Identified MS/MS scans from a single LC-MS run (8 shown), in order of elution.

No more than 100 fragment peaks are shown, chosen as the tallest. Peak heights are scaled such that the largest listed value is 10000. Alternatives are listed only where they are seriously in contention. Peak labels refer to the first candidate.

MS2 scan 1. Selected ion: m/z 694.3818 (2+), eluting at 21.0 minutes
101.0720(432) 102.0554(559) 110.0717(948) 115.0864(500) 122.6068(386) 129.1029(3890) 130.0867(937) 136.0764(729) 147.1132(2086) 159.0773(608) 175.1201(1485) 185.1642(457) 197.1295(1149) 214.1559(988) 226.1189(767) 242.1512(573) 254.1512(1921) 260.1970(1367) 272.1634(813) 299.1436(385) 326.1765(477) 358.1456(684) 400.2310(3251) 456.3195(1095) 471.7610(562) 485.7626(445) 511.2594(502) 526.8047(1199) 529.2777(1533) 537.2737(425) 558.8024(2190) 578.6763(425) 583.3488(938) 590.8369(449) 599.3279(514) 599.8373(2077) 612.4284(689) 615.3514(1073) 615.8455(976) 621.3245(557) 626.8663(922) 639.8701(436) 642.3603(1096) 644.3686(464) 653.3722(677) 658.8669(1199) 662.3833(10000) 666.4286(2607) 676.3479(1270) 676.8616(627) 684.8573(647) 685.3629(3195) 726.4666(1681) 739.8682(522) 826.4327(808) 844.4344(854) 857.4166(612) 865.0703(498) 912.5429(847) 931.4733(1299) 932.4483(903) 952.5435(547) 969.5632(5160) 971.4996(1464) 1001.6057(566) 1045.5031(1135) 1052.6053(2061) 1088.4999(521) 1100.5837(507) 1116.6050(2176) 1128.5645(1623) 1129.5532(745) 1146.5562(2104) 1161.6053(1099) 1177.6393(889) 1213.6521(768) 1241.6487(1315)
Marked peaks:
147.11  y1 +K
260.20  y2 +I
456.32  y4 +PV
612.43  y5 +R
726.47  y6 +N
912.54  y7 +W
969.56  y8 +G
1116.61  y9 +M[+15.9949]
558.80  y9++
615.35  y10++ +I
658.87  y11++ +S
159.08  b2 +AS
272.16  b3 +I
932.45  b8
1128.56  b10 +PV
1241.65  b11 +I
621.32  b11++
129.10  y1-H2O
130.09  y1-NH3
952.54  y8-NH3
1052.61  y9-CH4SO
526.80  y9-CH4SO++
583.35  y10-CH4SO++
626.87  y11-CH4SO++
254.15  b3-H2O
1213.65  a11
662.38  precursor-CH4SO++
Matches:
#1 ASIM[+15.9949]GWNRPVIK (prob. 0.99)
Theoretical neutral mass: 1386.7442 Da
Matched intensity: 51%
Order not shown by the fragments: P9-V10

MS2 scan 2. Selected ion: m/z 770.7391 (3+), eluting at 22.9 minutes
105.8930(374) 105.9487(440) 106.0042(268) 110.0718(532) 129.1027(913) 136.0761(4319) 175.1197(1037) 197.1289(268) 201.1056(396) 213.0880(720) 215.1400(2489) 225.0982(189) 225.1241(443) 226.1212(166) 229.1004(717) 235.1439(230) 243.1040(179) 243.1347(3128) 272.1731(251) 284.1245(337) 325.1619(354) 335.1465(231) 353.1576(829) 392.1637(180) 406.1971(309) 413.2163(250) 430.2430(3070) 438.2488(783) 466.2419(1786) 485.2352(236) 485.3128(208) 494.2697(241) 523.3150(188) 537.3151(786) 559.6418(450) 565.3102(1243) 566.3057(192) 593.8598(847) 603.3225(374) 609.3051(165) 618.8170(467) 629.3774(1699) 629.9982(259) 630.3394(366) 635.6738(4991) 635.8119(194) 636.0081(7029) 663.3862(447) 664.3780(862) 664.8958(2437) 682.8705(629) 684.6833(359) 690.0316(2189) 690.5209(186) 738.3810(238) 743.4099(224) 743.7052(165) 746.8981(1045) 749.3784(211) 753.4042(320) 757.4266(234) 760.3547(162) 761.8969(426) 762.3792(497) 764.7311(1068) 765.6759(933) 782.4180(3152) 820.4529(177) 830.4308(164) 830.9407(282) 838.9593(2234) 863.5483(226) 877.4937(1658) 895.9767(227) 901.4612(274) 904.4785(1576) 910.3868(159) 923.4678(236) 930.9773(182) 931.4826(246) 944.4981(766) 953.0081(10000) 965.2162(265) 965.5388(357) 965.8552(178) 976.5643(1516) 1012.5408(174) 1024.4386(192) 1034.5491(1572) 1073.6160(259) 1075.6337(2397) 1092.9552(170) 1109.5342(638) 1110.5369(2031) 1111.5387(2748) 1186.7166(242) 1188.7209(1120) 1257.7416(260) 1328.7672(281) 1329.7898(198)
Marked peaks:
175.12  y1 +R
743.41  y6
618.82  y10++
682.87  y11++ +K
746.90  y12++ +Q
782.42  y13++ +A
838.96  y14++ +I
904.48  y15++ +M
953.01  y16++ +P
635.67  y16+++
1034.55  y17++ +Y
690.03  y17+++
243.13  b2 +EL
406.20  b3 +Y
738.38  y12-NH3++
895.98  y15-NH3++
944.50  y16-NH3++
225.12  b2-H2O
485.24  b4-H2O
215.14  a2
764.73  precursor-H2O+++
392.16  int YPM
136.08  imm(Y)
636.01  y16+++ 13C
Matches:
#1 ELYPMIAQKYQTTPSRVER (prob. 0.99)
Theoretical neutral mass: 2309.1838 Da
Matched intensity: 53%
Protein: Stage 0 sporulation protein A homolog (SAMN02745219_02223, A0A1M6I6U1)
Residues: 183-201
Order not shown by the fragments: E1-L2, Y10-T13, P14-E18

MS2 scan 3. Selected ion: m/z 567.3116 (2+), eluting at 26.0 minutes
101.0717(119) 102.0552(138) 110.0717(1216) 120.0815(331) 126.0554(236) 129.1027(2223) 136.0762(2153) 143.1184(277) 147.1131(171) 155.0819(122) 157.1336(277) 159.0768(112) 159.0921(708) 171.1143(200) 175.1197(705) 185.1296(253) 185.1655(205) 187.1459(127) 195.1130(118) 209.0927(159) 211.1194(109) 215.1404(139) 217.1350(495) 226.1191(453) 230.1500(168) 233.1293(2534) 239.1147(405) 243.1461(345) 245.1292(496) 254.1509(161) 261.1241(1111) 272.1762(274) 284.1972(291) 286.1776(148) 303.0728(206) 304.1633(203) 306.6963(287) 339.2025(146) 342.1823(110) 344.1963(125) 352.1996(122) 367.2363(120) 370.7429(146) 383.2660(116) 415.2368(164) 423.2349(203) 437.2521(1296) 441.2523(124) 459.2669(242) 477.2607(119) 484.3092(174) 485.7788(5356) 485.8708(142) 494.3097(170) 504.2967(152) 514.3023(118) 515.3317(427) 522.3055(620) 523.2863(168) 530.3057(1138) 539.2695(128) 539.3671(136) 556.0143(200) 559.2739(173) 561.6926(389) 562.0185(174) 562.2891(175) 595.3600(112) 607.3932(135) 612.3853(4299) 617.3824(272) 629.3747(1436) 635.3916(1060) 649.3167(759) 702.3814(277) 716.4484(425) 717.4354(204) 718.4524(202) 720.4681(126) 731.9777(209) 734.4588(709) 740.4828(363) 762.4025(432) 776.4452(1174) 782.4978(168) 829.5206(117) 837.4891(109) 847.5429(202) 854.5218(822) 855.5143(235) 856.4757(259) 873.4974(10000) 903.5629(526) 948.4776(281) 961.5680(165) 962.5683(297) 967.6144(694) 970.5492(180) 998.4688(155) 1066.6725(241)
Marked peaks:
175.12  y1 +R
459.27  y4 +VNA
530.31  y5 +A
629.37  y6 +V
776.45  y7 +F
873.50  y8 +P
437.25  y8++
970.55  y9 +P
485.78  y9++
261.12  b2 +YP
856.48  y8-NH3
477.26  y9-NH3++
233.13  a2
143.12  int VA-CO
171.11  int VA
195.11  int PP
217.14  int PF-CO
245.13  int PF
342.18  int PPF
344.20  int PFV
415.24  int PFVA
441.25  int PPFV
514.30  int PFVAV
120.08  imm(F)
136.08  imm(Y)
Matches:
#1 YPPFVAVNAR (prob. 0.99)
Theoretical neutral mass: 1132.6029 Da
Matched intensity: 53%
Order not shown by the fragments: V7-A9
Likely also present: HTLAVLVLNKPGVLAR [z=3] - b2 239.11, b3 352.20, b4 423.23, y5 515.33, b5 522.31, y6 612.39, b6 635.39, b7 734.46, y7 740.48, b8 847.54, y8 854.52, y9 967.61, y10 1066.67

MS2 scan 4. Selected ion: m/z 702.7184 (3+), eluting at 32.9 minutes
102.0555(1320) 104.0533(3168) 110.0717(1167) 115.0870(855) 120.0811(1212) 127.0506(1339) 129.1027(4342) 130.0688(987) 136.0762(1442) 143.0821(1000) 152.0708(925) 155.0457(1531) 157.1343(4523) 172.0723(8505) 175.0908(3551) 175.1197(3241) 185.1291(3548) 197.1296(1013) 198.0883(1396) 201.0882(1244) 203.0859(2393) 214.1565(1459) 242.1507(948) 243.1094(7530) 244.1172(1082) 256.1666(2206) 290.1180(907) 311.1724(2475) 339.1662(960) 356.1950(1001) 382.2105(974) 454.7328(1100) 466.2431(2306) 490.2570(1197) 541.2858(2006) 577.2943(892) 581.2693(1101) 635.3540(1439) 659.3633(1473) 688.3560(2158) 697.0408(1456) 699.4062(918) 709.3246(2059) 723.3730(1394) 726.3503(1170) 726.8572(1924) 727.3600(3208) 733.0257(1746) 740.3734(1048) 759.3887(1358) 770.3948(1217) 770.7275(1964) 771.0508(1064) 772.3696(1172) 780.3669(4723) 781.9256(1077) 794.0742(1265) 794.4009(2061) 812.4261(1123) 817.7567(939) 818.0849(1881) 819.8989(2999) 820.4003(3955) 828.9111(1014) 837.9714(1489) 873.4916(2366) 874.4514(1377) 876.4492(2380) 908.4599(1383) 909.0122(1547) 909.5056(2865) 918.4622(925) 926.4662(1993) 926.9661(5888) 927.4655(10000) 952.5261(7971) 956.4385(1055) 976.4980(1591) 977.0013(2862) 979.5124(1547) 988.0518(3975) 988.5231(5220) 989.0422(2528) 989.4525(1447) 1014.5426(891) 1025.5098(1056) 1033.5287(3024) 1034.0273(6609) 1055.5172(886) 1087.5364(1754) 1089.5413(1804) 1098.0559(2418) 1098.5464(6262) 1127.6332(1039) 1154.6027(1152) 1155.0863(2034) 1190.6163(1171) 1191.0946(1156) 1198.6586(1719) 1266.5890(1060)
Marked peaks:
175.12  y1 +R
466.24  y3 +YQ
581.27  y4 +D
709.32  y5 +Q
780.37  y6 +A
908.46  y7 +K
454.73  y7++
979.51  y8 +A
490.26  y8++
837.97  y14++
873.49  y15++ +A
909.01  y16++ +A
952.53  y17++ +S
635.35  y17+++
988.05  y18++ +A
203.09  b2 +MA
290.12  b3 +S
1014.54  b10
1127.63  b11 +L
1198.66  b12 +A
699.41  b14++ +KA
926.47  b9-NH3
812.43  b16-NH3++
175.09  a2
697.04  precursor-NH3+++
256.17  int AAL
102.06  imm(E)
104.05  imm(M)
136.08  imm(Y)
909.51  y16++ 13C
Matches:
#1 MASAALLREALAKAQDYQR (prob. 0.90)
Theoretical neutral mass: 2105.1052 Da
Matched intensity: 29%
Protein: Imidazolonepropionase (SAMN02745219_02645, A0A1M6JLM3)
Residues: 170-188
Order not shown by the fragments: L6-A10, Y17-Q18

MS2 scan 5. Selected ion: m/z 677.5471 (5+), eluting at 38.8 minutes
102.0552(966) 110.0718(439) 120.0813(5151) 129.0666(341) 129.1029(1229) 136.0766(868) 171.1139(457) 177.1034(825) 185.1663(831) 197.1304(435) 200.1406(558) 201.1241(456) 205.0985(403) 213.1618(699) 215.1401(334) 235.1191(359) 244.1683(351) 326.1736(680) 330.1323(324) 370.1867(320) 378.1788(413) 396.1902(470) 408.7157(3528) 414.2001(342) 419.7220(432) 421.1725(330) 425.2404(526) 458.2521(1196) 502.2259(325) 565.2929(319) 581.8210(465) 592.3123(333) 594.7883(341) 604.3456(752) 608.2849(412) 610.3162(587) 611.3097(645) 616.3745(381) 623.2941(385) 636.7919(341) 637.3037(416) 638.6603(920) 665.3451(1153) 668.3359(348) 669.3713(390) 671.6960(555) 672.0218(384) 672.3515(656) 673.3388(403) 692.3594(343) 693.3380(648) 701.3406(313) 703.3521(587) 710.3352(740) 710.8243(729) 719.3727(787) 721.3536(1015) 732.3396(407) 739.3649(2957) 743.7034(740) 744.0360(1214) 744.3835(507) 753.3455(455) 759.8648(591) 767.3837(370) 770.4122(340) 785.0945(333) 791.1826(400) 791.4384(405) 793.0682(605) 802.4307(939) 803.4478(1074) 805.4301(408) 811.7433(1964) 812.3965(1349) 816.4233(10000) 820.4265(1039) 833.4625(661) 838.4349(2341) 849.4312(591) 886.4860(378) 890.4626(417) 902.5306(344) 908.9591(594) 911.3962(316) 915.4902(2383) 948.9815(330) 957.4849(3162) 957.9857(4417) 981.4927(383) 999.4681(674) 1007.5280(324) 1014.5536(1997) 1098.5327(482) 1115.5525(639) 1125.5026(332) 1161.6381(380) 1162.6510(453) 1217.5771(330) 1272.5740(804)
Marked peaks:
604.35  y5
719.37  y6 +D
816.42  y7 +P
408.72  y7++
915.49  y8 +V
458.25  y8++
1014.55  y9 +V
1161.64  y10 +F
908.96  y16++
957.48  y17++ +P
638.66  y17+++
743.70  y20+++ +SEV
811.74  y22+++ +GF
849.43  y23+++ +L
129.07  b2 +AG
414.20  b5 +PST
610.32  b7 +PV
739.36  b8 +E
838.43  b9 +V
767.38  y13-H2O++
948.98  y17-NH3++
396.19  b5-H2O
592.31  b7-H2O
721.35  b8-H2O
820.43  b9-H2O
171.11  int LG
177.10  int GF-CO
185.17  int VL-CO
197.13  int PV
205.10  int GF
213.16  int VL
235.12  int PH
326.17  int PVE
421.17  int GFSE
425.24  int PVEV
611.31  int PSTPVE
102.06  imm(E)
110.07  imm(H)
120.08  imm(F)
744.04  y20+++ 13C
957.99  y17++ 13C
1162.65  y10 13C
Matches:
#1 AGPSTPVEVLGFSEVPHAGDQFFVVPDEKTAR (prob. 0.90)
Theoretical neutral mass: 3382.6834 Da
Matched intensity: 66%
Protein: Translation initiation factor IF-2 (infB, A0A1M6B4N7)
Residues: 580-611
Order not shown by the fragments: A1-G2, P3-T5, P6-V7, G11-F12, S13-V15, H17-F22, E28-R32

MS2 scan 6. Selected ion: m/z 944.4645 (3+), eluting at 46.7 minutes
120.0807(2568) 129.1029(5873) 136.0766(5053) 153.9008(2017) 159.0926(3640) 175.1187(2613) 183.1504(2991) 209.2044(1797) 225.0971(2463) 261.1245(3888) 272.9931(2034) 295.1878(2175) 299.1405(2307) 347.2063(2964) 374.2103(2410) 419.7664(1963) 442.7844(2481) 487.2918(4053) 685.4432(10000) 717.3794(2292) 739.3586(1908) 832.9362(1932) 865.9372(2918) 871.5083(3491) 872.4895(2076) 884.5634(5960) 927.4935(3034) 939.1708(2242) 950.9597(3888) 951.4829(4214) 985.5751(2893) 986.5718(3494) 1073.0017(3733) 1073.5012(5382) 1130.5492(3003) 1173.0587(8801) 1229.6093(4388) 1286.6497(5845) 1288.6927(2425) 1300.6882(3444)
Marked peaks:
175.12  y1 +R
347.21  y3 +TA
685.44  y6 +PKL
871.51  y7 +W
985.58  y8 +N
1300.69  y10 +WE
950.96  y16++
1073.00  y18++ +ED
1173.06  y20++ +SI
1229.61  y21++ +L
261.12  b2 +YP
374.21  b3 +I
487.29  b4 +L
136.08  imm(Y)
159.09  imm(W)
986.57  y8 13C
1073.50  y18++ 13C
Matches:
#1 YPILSIEDGLAEDDWENWPKLTAR (prob. 0.90)
Theoretical neutral mass: 2830.3814 Da
Matched intensity: 53%
Protein: Enolase (eno, A0A1M6C4K1)
Residues: 278-301
Order not shown by the fragments: Y1-P2, S5-I6, E7-D8, G9-D14, W15-E16, P19-L21, T22-A23

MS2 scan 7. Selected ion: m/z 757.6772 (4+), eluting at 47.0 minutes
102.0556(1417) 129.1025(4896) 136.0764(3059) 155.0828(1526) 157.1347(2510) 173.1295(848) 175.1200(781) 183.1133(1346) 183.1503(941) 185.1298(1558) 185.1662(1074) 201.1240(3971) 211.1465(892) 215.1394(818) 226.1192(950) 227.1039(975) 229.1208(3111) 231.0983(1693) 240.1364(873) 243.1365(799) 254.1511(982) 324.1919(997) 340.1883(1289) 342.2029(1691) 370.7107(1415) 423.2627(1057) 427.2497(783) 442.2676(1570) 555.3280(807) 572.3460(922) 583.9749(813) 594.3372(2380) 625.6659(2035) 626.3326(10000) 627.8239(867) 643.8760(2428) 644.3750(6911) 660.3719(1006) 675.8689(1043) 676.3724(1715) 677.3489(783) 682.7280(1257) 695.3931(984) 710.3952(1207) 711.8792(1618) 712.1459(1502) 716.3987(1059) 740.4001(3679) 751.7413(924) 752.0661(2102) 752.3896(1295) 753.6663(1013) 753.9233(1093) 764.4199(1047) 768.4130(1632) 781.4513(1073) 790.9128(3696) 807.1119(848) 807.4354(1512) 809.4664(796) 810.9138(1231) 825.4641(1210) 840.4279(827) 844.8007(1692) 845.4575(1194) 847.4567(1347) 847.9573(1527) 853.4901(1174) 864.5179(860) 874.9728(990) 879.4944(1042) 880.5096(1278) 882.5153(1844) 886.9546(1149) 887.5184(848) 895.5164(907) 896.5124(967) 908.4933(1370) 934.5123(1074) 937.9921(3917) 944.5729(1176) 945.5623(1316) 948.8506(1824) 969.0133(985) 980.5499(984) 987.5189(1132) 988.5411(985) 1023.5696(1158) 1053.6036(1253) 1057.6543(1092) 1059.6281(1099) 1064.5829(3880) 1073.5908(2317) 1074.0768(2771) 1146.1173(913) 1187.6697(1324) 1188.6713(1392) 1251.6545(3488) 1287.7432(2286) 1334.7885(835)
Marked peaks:
254.15  y4++
594.34  y5 +S
695.39  y6 +T
879.49  y8 +AL
1251.65  y11 +PQM[+15.9949]
626.33  y11++
675.87  y12++ +V
790.91  y14++ +TE
847.46  y15++ +L
1073.59  y19++
229.12  b2 +EV
342.20  b3 +L
882.52  b8
1334.79  b12
129.10  y1-H2O
1064.58  y19-H2O++
324.19  b3-H2O
423.26  b4-H2O
864.52  b8-H2O
880.51  b16-NH3++
102.06  a1
201.12  a2
340.19  int PLE
442.27  int AEKI
676.37  y12++ 13C
847.96  y15++ 13C
Matches:
#1 EVLVAEKIPLELLTEVPQM[+15.9949]ALTSGFRK (prob. 0.90)
Theoretical neutral mass: 3026.6726 Da
Matched intensity: 36%
Protein: Heterodisulfide reductase subunit C (SAMN02745219_03086, A0A1M6L8S7)
Residues: 104-130
Order not shown by the fragments: E1-V2, V4-I8, P9-L12, T14-E15, P17-M19, A20-L21, G24-K27

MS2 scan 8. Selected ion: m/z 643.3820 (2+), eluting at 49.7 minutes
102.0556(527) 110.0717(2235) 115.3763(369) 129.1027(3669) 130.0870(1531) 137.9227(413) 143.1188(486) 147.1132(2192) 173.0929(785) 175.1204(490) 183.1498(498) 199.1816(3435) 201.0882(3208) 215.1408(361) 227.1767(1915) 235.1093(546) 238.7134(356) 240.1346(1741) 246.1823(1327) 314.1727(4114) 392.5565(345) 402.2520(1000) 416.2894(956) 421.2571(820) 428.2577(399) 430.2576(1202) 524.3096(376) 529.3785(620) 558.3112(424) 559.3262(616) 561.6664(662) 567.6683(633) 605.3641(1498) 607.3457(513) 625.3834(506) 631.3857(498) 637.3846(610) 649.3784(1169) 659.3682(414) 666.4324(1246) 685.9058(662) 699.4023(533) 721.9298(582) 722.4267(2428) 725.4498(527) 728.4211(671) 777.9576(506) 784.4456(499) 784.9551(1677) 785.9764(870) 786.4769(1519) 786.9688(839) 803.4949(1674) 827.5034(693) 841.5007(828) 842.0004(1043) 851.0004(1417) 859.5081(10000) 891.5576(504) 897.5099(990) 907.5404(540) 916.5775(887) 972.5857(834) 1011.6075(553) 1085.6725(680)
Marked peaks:
175.12  y1 +R
421.26  y3 +VF
859.51  y7
430.26  y7++
972.59  y8 +L
1085.67  y9 +L
201.09  b2 +AE
314.17  b3 +L
524.31  b5 +LP
841.50  y7-H2O
173.09  a2
102.06  imm(E)
Matches:
#1 AELLPLIDVFR (prob. 0.99)
Theoretical neutral mass: 1284.7442 Da
Matched intensity: 31%
Protein: GTPase Era (era, A0A1M6A856)
Residues: 132-142
Order not shown by the fragments: A1-E2, L6-D8, V9-F10

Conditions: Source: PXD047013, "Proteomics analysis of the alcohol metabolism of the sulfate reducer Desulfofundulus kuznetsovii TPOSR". Source species: Desulfofundulus sp. TPOSR. Sample details: strain: TPOSR (DSM 110707); genome: GCF_011393055.1; material: cells; treatment: lactate (20 mM) as electron donor; time: mid-exponential phase. The digesting enzyme was trypsin. The measurements used Orbitrap Exploris 480 as the mass spectrometer and HCD for fragmentation.